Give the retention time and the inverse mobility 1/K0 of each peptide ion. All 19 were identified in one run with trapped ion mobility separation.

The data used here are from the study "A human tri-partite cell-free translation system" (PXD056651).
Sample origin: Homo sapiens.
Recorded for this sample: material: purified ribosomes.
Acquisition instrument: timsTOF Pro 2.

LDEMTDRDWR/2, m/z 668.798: 35.9 min, 1/K0 0.956
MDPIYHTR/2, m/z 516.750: 23.3 min, 1/K0 0.858
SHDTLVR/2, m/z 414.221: 10.4 min, 1/K0 0.777
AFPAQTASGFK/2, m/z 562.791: 43.3 min, 1/K0 0.883
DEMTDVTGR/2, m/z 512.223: 27.9 min, 1/K0 0.817
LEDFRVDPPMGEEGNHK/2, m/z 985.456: 49.6 min, 1/K0 1.148
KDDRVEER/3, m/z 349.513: 4.4 min, 1/K0 0.683
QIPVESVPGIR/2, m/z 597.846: 63.0 min, 1/K0 0.898
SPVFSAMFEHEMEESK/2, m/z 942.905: 74.1 min, 1/K0 1.190
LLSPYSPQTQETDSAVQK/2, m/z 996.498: 52.0 min, 1/K0 1.159
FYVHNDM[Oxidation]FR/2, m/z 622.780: 36.9 min, 1/K0 0.938
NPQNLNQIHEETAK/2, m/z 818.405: 22.7 min, 1/K0 1.038
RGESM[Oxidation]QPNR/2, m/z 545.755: 6.0 min, 1/K0 0.807
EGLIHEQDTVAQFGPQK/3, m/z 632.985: 54.7 min, 1/K0 0.824
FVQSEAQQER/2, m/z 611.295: 15.3 min, 1/K0 0.878
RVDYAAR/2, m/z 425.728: 9.9 min, 1/K0 0.776
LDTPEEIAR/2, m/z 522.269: 39.7 min, 1/K0 0.834
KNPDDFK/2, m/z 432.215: 9.9 min, 1/K0 0.749
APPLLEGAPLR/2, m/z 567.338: 68.6 min, 1/K0 0.923